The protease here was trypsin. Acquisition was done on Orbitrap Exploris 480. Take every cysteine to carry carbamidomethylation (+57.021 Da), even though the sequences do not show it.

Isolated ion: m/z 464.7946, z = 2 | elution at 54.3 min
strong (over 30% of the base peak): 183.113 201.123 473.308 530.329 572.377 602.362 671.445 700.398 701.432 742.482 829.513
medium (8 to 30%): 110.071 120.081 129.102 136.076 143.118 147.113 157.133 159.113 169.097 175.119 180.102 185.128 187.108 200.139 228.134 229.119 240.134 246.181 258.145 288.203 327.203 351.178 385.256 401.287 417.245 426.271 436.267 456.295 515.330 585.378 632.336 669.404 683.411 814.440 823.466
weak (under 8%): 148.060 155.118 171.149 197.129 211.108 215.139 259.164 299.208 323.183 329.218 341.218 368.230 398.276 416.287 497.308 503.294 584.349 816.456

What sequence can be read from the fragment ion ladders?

The precursor ion (m/z 464.7946, charge 2+) has a neutral mass of 927.575 Da.

The y-ion series, read from the C-terminus, with a start of 19.018 (water plus a proton):
y1 147.113: +128.095 = K
y2 246.181: +99.068 = V
y4 416.287: +170.106 = possibly A + V, or G + L/I (order not shown)
y5 473.308: +57.021 = G
y6 572.377: +99.069 = V
y7 671.445: +99.068 = V
y8 742.482: +71.037 = A
y9 829.513: +87.031 = S
Intact peptide (MH+) less the final y ion: 99.07 = V

b series, reading in from the N-terminus, initial value a proton (1.007):
b2 187.108: +186.101 = possibly S + V (order not shown)
b3 258.145: +71.037 = A
b? 683.411: +425.266 = a gap that this step does not resolve
Final b -> MH+ less water: 227.16 = possibly K + V (order not shown)

Reading, N- to C-terminus: VSAVVG[170.106 Da]VK (unresolved stretches are given as masses).

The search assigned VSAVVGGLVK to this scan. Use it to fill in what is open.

The gap of 170.106 is GL, calculated 170.106.
Whole peptide: calculated 927.575 Da, measured 927.575.

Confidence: 99%
Interpreted peaks: 829.513 [y9], 572.377 [y6], 742.482 [y8], 473.308 [y5], 671.445 [y7], 159.113 [a2], 240.134 [b3-H2O], 187.108 [b2], 129.102 [y1-H2O], 169.097 [b2-H2O], 327.203 [internal AVVG], 147.113 [y1], 258.145 [b3], 228.134 [internal GGL], 683.411 [b8], 246.181 [y2], 416.287 [y4], 398.276 [y4-H2O]